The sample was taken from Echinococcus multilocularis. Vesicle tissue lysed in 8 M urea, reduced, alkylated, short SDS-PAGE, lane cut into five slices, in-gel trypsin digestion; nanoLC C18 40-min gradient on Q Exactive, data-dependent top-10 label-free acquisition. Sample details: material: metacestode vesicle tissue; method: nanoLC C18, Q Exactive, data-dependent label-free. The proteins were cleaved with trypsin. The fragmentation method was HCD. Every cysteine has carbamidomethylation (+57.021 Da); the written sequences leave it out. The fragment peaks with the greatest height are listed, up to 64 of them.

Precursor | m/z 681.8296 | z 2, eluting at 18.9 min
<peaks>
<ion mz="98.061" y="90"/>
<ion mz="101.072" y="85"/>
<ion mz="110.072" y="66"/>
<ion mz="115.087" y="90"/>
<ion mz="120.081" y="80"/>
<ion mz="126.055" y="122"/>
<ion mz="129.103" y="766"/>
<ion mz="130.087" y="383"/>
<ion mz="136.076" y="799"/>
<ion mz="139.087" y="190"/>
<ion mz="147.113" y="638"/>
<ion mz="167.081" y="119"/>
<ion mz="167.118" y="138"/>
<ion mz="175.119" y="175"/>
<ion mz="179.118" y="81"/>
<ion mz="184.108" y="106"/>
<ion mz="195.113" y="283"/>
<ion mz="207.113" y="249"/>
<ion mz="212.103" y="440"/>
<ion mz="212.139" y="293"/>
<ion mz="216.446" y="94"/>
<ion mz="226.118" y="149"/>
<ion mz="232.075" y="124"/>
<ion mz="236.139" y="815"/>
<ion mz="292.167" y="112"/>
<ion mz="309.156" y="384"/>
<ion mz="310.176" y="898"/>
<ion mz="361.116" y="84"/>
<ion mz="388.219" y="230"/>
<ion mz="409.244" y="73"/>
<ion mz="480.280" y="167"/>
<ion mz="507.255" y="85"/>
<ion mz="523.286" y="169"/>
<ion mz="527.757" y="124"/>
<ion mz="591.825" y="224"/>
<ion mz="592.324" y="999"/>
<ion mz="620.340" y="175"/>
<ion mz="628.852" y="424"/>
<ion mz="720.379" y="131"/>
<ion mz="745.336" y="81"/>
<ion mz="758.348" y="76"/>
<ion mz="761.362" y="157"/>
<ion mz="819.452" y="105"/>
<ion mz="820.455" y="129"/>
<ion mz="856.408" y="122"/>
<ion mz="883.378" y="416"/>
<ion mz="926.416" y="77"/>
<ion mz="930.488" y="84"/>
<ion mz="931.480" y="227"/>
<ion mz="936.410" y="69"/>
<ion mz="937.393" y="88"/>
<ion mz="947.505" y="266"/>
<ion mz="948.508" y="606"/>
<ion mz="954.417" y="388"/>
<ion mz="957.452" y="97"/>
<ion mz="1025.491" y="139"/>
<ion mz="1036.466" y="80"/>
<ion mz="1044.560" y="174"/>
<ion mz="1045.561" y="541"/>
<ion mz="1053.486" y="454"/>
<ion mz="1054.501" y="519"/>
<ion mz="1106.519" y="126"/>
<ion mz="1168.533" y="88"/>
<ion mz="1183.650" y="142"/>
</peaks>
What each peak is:
ion	m/z
y1 +K	147.11
y2 +Y	310.18
y3 +V	409.24
y4 +A	480.28
y8	856.41
y9 +T	957.45
y10 +P	1054.50
y10^2	527.76
b2 +PP	195.11
b3 +N	309.16
b5 +PT	507.26
b9	883.38
b10 +A	954.42
b11 +V	1053.49
y1-H2O	129.10
y1-NH3	130.09
y2-H2O	292.17
b10-H2O	936.41
b10-NH3	937.39
b11-NH3	1036.47
a2	167.12
a10	926.42
a11	1025.49
Y immonium	136.08
Proposed sequence: PPNPTSSSDAVYK (secure)
Modifications: none
Monoisotopic mass: 1361.6463 Da
Precursor error: -1.2 ppm
Bonds covered: 8 of 12
Protein: Calcium-transporting ATPase (EmuJ_000790100, A0A068YDN3)
Protein positions: 2-14
Protein's organism: Echinococcus multilocularis